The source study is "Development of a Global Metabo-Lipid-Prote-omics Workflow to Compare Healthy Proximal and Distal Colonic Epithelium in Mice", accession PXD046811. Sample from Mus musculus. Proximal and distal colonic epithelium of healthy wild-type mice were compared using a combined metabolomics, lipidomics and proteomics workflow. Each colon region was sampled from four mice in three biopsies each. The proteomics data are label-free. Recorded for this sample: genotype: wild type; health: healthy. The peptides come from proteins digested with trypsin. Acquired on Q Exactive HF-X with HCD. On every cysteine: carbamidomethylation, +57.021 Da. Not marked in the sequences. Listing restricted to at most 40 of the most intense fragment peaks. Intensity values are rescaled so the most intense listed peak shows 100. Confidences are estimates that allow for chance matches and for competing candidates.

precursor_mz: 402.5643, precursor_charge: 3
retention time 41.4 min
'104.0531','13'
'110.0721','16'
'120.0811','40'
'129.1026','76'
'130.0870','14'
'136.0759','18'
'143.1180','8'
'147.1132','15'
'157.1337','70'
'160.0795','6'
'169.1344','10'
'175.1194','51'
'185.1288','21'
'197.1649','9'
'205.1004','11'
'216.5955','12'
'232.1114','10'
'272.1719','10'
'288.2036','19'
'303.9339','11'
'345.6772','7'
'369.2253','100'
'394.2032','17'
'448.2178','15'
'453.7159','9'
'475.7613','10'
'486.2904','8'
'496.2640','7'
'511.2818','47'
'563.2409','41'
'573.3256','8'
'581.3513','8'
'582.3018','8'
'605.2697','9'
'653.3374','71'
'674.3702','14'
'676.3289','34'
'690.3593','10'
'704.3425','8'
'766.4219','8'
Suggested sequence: ALAVNPRDPPR
Estimated probability: 98%
Mods: none | Elemental formula: C52H88N18O15 | Calculated monoisotopic mass: 1204.6677 Da | Precursor mass error: +2.8 ppm | Explained intensity: 35% | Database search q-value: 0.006 | Taxon: Mus musculus | Observed mass: 1204.671 Da | Residues the ladder does not order: A1-L2, V4-D8
Ions assigned:
'104.0531','13' = ?
'110.0721','16' = ?
'120.0811','40' = ?
'129.1026','76' = ?
'130.0870','14' = ?
'136.0759','18' = ?
'143.1180','8' = ?
'147.1132','15' = ?
'157.1337','70' = a2
'160.0795','6' = ?
'169.1344','10' = ?
'175.1194','51' = y1
'185.1288','21' = b2
'197.1649','9' = ?
'205.1004','11' = ?
'216.5955','12' = ?
'232.1114','10' = ?
'272.1719','10' = y2
'288.2036','19' = ?
'303.9339','11' = ?
'345.6772','7' = ?
'369.2253','100' = y3
'394.2032','17' = ?
'448.2178','15' = ?
'453.7159','9' = ?
'475.7613','10' = y8 2+
'486.2904','8' = ?
'496.2640','7' = ?
'511.2818','47' = y9 2+
'563.2409','41' = ?
'573.3256','8' = ?
'581.3513','8' = ?
'582.3018','8' = ?
'605.2697','9' = ?
'653.3374','71' = ?
'674.3702','14' = ?
'676.3289','34' = ?
'690.3593','10' = ?
'704.3425','8' = ?
'766.4219','8' = ?